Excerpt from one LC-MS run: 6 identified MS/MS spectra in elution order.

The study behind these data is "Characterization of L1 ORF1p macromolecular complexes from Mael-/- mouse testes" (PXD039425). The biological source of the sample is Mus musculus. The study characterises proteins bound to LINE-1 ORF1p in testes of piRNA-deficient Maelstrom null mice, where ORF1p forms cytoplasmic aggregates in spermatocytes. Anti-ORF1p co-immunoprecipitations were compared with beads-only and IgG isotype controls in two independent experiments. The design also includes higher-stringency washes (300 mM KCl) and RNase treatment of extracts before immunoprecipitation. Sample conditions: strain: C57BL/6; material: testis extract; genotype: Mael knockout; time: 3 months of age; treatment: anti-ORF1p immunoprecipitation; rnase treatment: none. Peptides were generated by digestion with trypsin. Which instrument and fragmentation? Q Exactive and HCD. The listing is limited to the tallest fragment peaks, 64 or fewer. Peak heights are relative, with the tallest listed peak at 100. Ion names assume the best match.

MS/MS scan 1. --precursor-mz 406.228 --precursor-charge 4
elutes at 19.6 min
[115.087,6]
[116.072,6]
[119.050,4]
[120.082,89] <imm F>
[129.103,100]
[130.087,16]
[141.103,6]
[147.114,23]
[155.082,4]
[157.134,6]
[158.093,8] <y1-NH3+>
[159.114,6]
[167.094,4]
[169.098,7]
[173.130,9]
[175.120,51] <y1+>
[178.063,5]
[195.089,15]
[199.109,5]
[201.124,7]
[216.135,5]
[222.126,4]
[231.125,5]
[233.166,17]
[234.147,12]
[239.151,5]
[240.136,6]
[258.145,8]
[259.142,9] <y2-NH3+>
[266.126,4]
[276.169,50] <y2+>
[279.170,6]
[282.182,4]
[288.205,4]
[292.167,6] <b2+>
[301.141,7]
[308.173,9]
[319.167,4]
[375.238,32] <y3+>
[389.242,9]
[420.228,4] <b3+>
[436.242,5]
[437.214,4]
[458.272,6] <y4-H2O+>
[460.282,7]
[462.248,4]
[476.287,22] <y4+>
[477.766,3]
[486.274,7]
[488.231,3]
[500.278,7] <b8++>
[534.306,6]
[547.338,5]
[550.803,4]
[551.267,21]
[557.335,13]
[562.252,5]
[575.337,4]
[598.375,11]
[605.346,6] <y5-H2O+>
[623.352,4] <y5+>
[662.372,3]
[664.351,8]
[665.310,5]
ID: YKQKHQSVFTVTR
Reliability: confident
Elemental formula: C73H116N22O20

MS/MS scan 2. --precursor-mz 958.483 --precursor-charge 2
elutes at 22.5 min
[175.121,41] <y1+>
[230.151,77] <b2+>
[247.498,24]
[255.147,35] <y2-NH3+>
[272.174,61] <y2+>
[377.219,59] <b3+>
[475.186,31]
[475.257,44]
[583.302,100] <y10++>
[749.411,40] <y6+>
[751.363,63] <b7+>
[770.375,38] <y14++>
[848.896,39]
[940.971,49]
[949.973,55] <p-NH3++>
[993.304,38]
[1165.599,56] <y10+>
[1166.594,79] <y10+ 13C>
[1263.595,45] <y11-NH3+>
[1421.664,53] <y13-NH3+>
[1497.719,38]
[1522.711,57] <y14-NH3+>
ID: TKFTGTDSSIEYSARPR
Reliability: probable
Elemental formula: C82H130N24O29; Taxon: Mus musculus

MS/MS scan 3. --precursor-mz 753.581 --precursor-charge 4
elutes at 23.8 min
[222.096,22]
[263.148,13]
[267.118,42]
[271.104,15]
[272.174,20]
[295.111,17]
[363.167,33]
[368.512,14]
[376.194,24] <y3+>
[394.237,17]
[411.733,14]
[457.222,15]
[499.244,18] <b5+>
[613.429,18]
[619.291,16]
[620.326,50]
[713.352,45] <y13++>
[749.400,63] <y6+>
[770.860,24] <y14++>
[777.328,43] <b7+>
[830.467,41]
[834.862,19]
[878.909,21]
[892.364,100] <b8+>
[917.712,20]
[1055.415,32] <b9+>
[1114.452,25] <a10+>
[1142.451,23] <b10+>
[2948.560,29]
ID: GGNNRYDDYSNSQDGYGGRGEPYISNR
Reliability: probable
Elemental formula: C124H179N41O48

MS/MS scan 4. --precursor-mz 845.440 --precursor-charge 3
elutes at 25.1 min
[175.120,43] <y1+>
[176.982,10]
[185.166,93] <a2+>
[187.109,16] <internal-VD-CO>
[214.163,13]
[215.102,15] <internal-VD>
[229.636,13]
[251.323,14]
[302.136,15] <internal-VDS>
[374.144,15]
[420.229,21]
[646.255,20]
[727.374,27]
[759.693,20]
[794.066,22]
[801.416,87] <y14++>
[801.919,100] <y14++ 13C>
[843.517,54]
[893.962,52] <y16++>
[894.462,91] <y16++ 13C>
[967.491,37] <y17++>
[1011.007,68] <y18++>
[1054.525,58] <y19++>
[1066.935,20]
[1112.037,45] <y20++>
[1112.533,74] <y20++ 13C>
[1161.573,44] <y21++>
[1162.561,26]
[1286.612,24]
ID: VLVDSSFGQPTTQGEVRKEEATR
Reliability: probable
Elemental formula: C107H176N32O39; Taxon: Mus musculus

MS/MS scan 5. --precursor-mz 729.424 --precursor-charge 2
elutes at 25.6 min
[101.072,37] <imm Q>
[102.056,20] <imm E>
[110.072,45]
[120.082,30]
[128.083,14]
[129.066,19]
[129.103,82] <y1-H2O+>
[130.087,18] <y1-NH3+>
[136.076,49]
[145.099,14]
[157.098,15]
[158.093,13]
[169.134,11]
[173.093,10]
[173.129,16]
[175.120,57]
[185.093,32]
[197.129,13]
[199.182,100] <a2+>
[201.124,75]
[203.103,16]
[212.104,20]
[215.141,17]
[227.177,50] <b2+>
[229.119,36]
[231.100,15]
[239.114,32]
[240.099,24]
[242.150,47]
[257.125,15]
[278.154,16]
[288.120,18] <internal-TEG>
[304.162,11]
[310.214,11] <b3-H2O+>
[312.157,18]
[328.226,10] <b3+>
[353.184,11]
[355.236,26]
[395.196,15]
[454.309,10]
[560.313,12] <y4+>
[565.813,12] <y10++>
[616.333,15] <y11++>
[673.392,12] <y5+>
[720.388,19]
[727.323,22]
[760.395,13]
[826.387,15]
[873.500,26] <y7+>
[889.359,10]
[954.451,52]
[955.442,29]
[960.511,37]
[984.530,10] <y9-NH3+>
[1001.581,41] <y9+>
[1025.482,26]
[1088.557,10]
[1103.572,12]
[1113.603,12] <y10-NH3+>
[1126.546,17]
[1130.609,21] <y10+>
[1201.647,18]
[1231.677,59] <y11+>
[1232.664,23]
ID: IITEGASILRQEK
Reliability: confident
Elemental formula: C63H112N18O21; Taxon: Mus musculus

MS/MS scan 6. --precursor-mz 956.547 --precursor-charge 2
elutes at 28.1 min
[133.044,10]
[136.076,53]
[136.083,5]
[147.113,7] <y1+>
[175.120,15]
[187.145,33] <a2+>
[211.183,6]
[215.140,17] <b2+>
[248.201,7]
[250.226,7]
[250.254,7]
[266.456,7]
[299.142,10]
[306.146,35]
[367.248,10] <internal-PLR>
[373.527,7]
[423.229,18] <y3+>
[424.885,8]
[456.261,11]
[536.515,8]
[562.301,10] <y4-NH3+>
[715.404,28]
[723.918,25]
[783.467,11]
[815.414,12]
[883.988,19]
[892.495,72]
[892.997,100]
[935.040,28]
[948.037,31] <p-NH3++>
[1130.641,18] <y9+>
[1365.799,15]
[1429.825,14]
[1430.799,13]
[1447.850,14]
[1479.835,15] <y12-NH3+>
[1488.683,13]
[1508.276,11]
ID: TINSPLRPNQVIRFEK
Reliability: probable
Elemental formula: C85H142N26O24